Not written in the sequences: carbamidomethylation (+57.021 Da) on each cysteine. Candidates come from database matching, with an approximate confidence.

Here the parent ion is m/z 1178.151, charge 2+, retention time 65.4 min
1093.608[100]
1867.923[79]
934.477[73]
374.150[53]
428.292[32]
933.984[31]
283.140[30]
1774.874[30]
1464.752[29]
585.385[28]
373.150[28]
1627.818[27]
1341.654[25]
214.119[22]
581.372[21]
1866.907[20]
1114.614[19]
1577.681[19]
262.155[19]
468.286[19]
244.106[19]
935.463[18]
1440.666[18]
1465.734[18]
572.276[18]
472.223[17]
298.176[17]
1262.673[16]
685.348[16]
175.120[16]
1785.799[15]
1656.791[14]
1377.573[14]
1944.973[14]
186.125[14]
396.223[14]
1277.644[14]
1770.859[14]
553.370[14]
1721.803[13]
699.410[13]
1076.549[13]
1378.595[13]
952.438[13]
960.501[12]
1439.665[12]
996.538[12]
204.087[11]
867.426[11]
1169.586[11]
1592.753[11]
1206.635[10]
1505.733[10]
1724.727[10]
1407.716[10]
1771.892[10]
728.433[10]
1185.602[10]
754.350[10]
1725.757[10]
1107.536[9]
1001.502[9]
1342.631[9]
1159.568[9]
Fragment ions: b(3) at 298.176, b(5) at 468.286, a(6) at 553.370, y(5) at 572.276, b(6) at 581.372, b(7) at 728.433, y(9) at 996.538, y(10) at 1093.608, b(12) at 1262.673, y(14) at 1464.752, y(15) at 1627.818
Putative peptide: SPLLGIFYGSNLPPTIISHSNK
Conf.: 0.90
Other contenders: none
Mods: none
Theoretical neutral mass: 2354.2634 Da
Intensity explained: 22%
Backbone bonds with an ion: 8 of 21
Organism: Homo sapiens
Stretches of unproven order: S1-L3, L4-G5, G9-L12, P14-I17, S18-K22

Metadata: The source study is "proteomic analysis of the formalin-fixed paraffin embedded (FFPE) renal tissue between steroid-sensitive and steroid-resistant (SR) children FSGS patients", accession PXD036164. Origin (species): Homo sapiens. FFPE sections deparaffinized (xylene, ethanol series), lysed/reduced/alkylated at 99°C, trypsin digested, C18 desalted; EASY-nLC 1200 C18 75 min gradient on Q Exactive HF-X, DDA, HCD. Conditions of this sample: material: kidney biopsy, formalin-fixed paraffin-embedded; clinical group: focal segmental glomerulosclerosis (children). The enzyme used for digestion was trypsin. How were the ions fragmented? By HCD.